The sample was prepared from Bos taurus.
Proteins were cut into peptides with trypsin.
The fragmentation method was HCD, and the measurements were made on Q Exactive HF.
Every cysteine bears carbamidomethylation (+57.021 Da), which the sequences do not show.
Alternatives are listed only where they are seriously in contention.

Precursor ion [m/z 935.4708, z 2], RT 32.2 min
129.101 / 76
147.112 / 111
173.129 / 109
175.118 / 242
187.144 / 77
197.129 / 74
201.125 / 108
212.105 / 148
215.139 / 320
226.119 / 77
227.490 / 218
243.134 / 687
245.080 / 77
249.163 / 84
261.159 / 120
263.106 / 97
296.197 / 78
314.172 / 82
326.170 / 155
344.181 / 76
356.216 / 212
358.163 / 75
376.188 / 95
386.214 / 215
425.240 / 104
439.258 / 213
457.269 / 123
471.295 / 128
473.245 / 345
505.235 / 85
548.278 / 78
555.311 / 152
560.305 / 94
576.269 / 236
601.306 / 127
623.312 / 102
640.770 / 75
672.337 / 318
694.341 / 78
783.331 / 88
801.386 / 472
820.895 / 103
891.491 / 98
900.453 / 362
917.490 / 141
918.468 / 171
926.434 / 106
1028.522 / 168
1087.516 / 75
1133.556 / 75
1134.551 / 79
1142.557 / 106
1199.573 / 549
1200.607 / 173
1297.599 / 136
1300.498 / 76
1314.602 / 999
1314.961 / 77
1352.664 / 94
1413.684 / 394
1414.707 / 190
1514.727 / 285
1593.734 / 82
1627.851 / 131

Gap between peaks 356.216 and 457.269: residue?
A gap of 101.053 fits threonine (T), residue mass 101.048.

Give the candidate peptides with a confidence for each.
IELTVDGNQVEAQSPNR
Confidence: 99%
Runners-up: none

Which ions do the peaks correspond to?
TV-CO internal 173.129, y1 175.118, TV internal 201.125, PN internal 212.105, a2 215.139, b2 243.134, ELT-H2O internal 326.170, ELT internal 344.181, b3 356.216, y3 386.214, b4-H2O 439.258, b4 457.269, y4 473.245, y5 601.306, y6 672.337, y7 801.386, y8 900.453, y9 1028.522, y10 1142.557, y11 1199.573, y12-NH3 1297.599, y12 1314.602, y13 1413.684, y14 1514.727

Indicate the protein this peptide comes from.
Laminin subunit alpha-2 (LAMA2, F1MMT2), residues 3037 to 3053.

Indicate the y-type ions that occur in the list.
y1, y3, y4, y5, y6, y7, y8, y9, y10, y11, y12, y13 and y14.